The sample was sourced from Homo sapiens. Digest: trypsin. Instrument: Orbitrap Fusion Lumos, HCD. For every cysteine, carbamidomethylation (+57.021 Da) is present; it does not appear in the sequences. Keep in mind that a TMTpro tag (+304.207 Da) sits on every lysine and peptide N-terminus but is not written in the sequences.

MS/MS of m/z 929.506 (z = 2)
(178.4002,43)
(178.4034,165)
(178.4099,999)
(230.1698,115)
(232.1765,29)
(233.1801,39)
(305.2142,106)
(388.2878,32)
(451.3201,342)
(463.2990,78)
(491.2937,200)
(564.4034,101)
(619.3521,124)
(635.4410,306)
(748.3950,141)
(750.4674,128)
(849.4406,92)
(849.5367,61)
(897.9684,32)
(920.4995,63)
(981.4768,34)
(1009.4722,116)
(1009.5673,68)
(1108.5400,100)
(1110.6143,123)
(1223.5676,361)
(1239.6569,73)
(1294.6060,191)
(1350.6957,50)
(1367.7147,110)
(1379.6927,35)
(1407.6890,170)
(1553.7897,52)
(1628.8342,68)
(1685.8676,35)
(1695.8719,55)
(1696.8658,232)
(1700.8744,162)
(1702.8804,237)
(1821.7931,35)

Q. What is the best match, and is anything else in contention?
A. WQETCVDAIK
ID confidence: 99%

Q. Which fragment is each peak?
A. 1223.57 is b7; 451.32 is y1; 635.44 is y3; 491.29 is b1; 1294.61 is b8; 1407.69 is b9; 748.40 is b3; 750.47 is y4; 619.35 is b2; 1110.61 is y7; 1009.47 is b5; 1367.71 is y9; 305.21 is whole tag; 564.40 is y2; 1108.54 is b6; 849.44 is b4; 463.30 is a1; 1239.66 is y8; 1009.57 is y6; 920.50 is precursor-H2O 2+; 849.54 is y5; 1350.70 is y9-NH3; 1379.69 is a9; 981.48 is a5

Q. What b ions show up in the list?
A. b1, b2, b3, b4, b5, b6, b7, b8 and b9.

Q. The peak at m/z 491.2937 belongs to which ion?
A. The ion at m/z 491.2937 is b1, corresponding to the first residue (W), charge 1+.